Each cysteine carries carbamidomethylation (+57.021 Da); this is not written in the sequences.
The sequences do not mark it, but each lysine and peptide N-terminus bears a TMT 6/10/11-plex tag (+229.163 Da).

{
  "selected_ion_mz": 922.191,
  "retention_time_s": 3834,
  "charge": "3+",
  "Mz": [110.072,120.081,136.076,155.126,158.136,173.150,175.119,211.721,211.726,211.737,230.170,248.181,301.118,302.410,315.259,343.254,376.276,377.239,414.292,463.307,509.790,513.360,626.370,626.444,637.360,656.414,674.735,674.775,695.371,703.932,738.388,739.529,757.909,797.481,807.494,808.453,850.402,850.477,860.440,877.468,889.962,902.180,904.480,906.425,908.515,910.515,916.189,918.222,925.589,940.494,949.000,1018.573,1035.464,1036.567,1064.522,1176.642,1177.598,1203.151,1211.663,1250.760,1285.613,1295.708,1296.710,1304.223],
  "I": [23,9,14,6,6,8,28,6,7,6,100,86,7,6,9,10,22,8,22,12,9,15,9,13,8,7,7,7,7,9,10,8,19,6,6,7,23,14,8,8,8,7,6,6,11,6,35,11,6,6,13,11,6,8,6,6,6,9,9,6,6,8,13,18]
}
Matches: {"LAVLIEGLPDRQPDREEEVK": "99%"}
Mods: only the fixed ones
Molecular formula: C116[13C]8H208N30[15N]2O38
Monoisotopic mass: 2763.5536 Da
Intensity explained: 40%
Bonds covered: 11 of 19
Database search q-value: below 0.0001
Ion assignments:
* 230.17 = whole tag
* 315.26 = a(1)
* 343.25 = b(1)
* 376.28 = y(1)
* 414.29 = b(2)
* 509.79 = y(6)++
* 513.36 = b(3)
* 626.44 = b(4)
* 703.93 = b(11)++
* 739.53 = b(5)
* 757.91 = y(10)++
* 916.19 = precursor-H2O+++
* 925.59 = b(7)
* 940.49 = y(14)-NH3++
* 949.00 = y(14)++
* 1018.57 = y(6)
* 1203.15 = y(19)-NH3++
* 1211.66 = y(19)++
* 1250.76 = b(10)

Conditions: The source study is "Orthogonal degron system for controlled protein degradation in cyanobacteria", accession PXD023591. The biological material was derived from Synechococcus elongatus PCC 7942 = FACHB-805. Recorded for this sample: strain: PCC 7942; method: TMT labelling, nanoLC-MS/MS Q Exactive HF-X, HCD DDA; mixed conditions: uninduced, 2 h induced, 4 h induced degron system (3 replicates each). Digestion: trypsin.